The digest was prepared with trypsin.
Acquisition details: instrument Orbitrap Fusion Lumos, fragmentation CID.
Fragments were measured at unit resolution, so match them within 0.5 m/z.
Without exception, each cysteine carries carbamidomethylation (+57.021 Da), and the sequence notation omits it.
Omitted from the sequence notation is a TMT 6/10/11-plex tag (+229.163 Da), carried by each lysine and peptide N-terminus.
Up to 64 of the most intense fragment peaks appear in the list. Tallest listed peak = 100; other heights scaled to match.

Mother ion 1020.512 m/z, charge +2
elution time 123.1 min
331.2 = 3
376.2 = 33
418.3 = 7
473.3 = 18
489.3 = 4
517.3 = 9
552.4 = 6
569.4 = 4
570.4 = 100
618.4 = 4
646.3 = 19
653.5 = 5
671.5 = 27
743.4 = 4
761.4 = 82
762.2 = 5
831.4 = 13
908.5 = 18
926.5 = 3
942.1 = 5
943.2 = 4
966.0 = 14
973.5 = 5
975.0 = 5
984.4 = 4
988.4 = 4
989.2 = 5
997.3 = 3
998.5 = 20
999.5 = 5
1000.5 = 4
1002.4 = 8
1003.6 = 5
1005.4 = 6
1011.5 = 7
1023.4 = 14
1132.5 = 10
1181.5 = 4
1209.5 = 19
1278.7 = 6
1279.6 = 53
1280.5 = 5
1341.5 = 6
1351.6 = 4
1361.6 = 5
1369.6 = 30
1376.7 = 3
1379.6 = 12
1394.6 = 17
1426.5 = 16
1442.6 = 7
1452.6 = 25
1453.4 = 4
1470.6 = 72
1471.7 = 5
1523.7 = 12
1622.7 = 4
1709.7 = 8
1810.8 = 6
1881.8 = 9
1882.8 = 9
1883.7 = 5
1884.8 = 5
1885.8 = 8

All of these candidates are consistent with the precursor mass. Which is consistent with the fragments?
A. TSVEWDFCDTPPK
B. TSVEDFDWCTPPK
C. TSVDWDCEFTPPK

B
Matched b and y ions stand at 15 for A, 21 for B and 13 for C.

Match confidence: secure, 99%
Peak annotations:
mz,ion
331.2,b1
376.2,y1
418.3,b2
473.3,y2
489.3,a3
517.3,b3
552.4,y3-H2O
570.4,y3
618.4,a4
646.3,b4
653.5,y4-H2O
671.5,y4
743.4,b5-H2O
761.4,b5
762.2,b5 isotope
831.4,y5
908.5,b6
1005.4,b7-H2O
1011.5,precursor-H2O^2+
1023.4,b7
1132.5,y7
1181.5,a8
1209.5,b8
1279.6,y8
1280.5,y8 isotope
1341.5,a9
1351.6,b9-H2O
1369.6,b9
1376.7,y9-H2O
1394.6,y9
1442.6,a10
1452.6,b10-H2O
1453.4,b10-H2O isotope
1470.6,b10
1471.7,b10 isotope
1523.7,y10
1622.7,y11
1709.7,y12